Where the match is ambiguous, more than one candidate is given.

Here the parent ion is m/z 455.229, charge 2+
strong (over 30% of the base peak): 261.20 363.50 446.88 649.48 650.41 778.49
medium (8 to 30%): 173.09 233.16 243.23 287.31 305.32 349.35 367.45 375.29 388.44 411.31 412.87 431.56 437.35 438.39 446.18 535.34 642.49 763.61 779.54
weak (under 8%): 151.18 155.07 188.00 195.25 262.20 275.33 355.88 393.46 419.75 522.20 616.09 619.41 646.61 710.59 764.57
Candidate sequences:
1. MENFLQK (confidence 0.99)
Mods: none
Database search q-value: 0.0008
Neutral mass: 908.443 Da
Peak identities:
649.48 y5
778.49 y6
261.20 b2
650.41 y5 13C
233.16 a2
446.18 parent-H2O++
535.34 y4
243.23 b2-H2O
779.54 y6 13C
388.44 y3
763.61 b6
375.29 b3
275.33 y2
522.20 b4

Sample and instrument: Species in the dataset: Bathymodiolus thermophilus and Bathymodiolus azoricus. Experimental condition: material: gill tissue. Proteins were digested with trypsin. Fragments were measured at unit resolution, so match them within 0.5 m/z.